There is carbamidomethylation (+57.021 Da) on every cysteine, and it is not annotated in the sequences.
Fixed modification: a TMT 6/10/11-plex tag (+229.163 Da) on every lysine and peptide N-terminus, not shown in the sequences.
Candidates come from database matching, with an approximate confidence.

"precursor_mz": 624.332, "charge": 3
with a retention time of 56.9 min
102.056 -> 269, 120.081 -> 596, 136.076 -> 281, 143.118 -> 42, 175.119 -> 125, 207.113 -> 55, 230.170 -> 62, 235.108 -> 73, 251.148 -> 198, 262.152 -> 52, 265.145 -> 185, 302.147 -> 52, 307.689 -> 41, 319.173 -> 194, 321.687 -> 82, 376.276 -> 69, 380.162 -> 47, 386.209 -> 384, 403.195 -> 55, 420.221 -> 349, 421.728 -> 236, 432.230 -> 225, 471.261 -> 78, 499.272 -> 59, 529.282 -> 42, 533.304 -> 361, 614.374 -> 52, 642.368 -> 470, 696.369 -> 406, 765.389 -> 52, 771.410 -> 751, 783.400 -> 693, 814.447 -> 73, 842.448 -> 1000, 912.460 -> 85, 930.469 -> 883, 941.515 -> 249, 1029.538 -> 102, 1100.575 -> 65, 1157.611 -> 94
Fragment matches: {"175.119": "y1+ +R", "262.152": "y2+ +S", "319.173": "y3+ +G", "420.221": "y4+ +T", "533.304": "y5+ +L", "696.369": "y6+ +Y", "783.400": "y7+ +S", "930.469": "y8+ +F", "1029.538": "y9+ +V", "1100.575": "y10+ +A", "432.230": "b2+ +DS", "529.282": "b3+ +P", "642.368": "b4+ +I", "771.410": "b5+ +E", "842.448": "b6+ +A", "941.515": "b7+ +V", "302.147": "y3-NH3+", "403.195": "y4-NH3+", "765.389": "y7-H2O+", "912.460": "y8-H2O+", "1157.611": "b9-H2O+", "614.374": "a4+", "814.447": "a6+", "207.113": "internal FS-CO", "235.108": "internal FS", "102.056": "immonium E", "120.081": "immonium F", "136.076": "immonium Y", "230.170": "intact tag"}
Hits: {"DSPIEAVFSYLTGSR": 0.99}
Molecular formula: C81[13C]4H132N19[15N]O27; Theoretical neutral mass: 1869.9675 Da; Explained intensity: 85%; Backbone bonds with an ion: 13 of 14; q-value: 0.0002; Organism: Rattus norvegicus; Precursor neutral mass: 1869.974 Da; Stretches of unproven order: D1-S2

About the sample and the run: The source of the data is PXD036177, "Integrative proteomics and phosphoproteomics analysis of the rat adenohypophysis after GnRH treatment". Organism: Rattus norvegicus. Sample details: material: adenohypophysis; multiplexed conditions: negative control and GnRH (gonadorelin) treated. Peptides were generated by digestion with trypsin. Instrument = Q Exactive HF; fragmentation = HCD.